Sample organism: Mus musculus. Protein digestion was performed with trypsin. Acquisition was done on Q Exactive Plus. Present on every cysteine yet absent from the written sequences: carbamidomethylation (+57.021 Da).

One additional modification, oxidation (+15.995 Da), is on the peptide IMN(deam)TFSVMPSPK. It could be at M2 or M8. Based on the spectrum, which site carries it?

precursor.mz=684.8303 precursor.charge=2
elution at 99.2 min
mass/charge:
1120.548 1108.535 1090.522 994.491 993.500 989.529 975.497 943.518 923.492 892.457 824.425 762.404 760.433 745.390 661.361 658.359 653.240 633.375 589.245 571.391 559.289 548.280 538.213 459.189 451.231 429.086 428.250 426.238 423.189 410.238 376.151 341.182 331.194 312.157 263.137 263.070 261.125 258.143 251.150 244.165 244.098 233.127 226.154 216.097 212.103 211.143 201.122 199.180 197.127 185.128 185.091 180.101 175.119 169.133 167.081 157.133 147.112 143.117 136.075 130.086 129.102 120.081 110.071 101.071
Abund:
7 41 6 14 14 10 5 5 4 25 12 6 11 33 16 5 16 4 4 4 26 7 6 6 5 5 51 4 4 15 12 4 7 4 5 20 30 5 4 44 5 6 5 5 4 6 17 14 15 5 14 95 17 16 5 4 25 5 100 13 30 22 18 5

It sits on M2: IM(ox)N(deam)TFSVMPSPK. The ions b2 at 261.125, y7 at 745.390 and y10 at 1108.535 fit M2 and not M8.

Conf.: very strong
Peak assignments: 147.112 (y1) | 244.165 (y2) | 331.194 (y3) | 428.250 (y4) | 559.289 (y5) | 658.359 (y6) | 745.390 (y7) | 892.457 (y8) | 993.500 (y9) | 1108.535 (y10) | 261.125 (b2) | 376.151 (b3) | 129.102 (y1-H2O) | 130.086 (y1-NH3) | 226.154 (y2-H2O) | 410.238 (y4-H2O) | 975.497 (y9-H2O) | 1090.522 (y10-H2O) | 197.127 (b2-CH4SO) | 459.189 (b4-H2O) | 120.081 (imm. F)